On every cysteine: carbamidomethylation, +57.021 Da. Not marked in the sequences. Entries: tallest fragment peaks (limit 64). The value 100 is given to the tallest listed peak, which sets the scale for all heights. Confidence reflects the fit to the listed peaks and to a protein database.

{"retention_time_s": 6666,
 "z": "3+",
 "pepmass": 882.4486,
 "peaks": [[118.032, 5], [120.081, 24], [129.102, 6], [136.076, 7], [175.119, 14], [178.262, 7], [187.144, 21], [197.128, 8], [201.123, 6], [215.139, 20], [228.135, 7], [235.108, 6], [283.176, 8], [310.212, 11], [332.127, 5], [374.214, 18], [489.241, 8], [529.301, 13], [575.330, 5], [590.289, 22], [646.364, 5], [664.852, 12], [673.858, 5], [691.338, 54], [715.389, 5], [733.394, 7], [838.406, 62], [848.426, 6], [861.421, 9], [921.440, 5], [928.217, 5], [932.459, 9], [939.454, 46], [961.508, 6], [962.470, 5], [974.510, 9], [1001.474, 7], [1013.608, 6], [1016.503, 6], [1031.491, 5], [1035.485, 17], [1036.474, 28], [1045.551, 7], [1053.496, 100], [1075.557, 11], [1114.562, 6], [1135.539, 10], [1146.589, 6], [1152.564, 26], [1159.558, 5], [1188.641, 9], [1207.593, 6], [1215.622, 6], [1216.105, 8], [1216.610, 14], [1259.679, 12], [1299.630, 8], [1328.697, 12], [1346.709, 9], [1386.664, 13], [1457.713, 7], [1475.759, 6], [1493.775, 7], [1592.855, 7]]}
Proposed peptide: LTLDGNPHLNLASFVNTFTTDQAR [0.99]
Chemical formula: C116H181N33O38; Share of listed intensity explained: 81%; From protein: Glutamate decarboxylase (GAD1, Q04792); Species: Saccharomyces cerevisiae; Measured neutral mass: 2644.324 Da; Peptide ends: one end was not made by the enzyme
Matched peaks:
175.119  y1
374.214  y3
489.241  y4
590.289  y5
691.338  y6
838.406  y7
939.454  y8
1053.496  y9
1152.564  y10
1299.630  y11
1386.664  y12
1457.713  y13
1159.558  y21^2
1216.105  y22^2
215.139  b2
848.426  b8
961.508  b9
1075.557  b10
1188.641  b11
1259.679  b12
1346.709  b13
673.858  b13^2
1493.775  b14
1592.855  b15
921.440  y8-H2O
1035.485  y9-H2O
1036.474  y9-NH3
1135.539  y10-NH3
1207.593  y22-NH3^2
197.128  b2-H2O
310.212  b3-H2O
1328.697  b13-H2O
664.852  b13-H2O^2
1475.759  b14-H2O
187.144  a2
228.135  LN internal
235.108  SF internal
575.330  PHLNL internal
646.364  PHLNLA internal
120.081  F immonium
1216.610  y22^2+i

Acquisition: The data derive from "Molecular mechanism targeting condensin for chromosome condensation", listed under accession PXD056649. Species: Saccharomyces cerevisiae. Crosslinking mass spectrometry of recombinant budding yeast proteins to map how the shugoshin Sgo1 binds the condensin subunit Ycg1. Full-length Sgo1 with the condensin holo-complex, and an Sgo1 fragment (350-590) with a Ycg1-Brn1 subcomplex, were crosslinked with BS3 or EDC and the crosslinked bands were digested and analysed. Enzyme: trypsin. Note that the instrument was Orbitrap Fusion Lumos.